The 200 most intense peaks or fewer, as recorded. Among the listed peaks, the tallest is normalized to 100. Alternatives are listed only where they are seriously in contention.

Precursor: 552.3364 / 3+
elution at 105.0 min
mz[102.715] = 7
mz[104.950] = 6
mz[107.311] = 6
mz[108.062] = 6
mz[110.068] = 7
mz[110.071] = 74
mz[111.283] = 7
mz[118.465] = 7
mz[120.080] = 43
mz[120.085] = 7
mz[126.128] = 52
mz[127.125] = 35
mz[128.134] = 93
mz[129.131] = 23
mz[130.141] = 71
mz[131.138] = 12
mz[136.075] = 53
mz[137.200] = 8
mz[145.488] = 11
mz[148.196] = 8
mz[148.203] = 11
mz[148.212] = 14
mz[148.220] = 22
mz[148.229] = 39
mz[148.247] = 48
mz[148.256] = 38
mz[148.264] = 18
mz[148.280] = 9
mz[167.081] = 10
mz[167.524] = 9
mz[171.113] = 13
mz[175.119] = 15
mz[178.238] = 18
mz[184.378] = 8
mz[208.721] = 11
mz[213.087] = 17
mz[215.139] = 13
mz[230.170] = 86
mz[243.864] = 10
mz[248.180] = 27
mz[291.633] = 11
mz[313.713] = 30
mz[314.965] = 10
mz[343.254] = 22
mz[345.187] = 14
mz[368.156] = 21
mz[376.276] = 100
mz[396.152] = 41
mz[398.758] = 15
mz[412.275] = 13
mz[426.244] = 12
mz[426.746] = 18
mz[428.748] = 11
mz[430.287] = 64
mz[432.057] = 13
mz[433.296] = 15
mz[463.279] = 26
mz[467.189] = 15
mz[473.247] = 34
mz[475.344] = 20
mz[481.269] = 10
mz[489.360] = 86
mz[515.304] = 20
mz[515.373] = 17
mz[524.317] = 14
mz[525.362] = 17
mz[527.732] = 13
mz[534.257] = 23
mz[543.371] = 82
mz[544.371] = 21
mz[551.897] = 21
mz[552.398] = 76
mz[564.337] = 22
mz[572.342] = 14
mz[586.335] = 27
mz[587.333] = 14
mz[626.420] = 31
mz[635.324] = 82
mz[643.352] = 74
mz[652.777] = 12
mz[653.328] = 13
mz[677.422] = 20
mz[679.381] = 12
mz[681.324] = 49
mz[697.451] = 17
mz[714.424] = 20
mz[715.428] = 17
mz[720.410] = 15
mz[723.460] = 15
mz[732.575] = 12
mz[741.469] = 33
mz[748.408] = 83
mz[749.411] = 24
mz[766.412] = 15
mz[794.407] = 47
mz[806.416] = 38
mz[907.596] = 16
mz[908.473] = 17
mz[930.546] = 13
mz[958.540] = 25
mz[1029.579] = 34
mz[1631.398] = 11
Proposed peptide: [TMT6plex]-FEEIPIAHIK[TMT6plex] (99%)
Calculated mass: 1653.9860 Da; Mass error: +0.8 ppm; Explained intensity: 39%; From protein: Mitochondrial ribosomal protein S11 (MRPS11, A0ABI7XL91); Location: 132-141; Species: Felis catus; Residues whose order the peaks leave open: F1-E3, P5-I6
Fragment matches: 110.071 imm(H); 120.080 imm(F); 126.128 reporter; 127.125 reporter; 128.134 reporter; 129.131 reporter; 130.141 reporter; 131.138 reporter; 230.170 cleaved tag; 313.713 y3^2+; 376.276 y1; 489.360 y2; 626.420 y3; 635.324 b3; 697.451 y4; 720.410 a4; 748.408 b4; 749.411 b4 isotope; 907.596 y6; 930.546 a6; 958.540 b6; 1029.579 b7

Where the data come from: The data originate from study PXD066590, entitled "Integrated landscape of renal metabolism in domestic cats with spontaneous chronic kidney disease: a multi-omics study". The analysed material came from Felis catus. The sample: material: kidney medulla. The protein sample was treated with trypsin for digestion. The instrument was Orbitrap Fusion Lumos.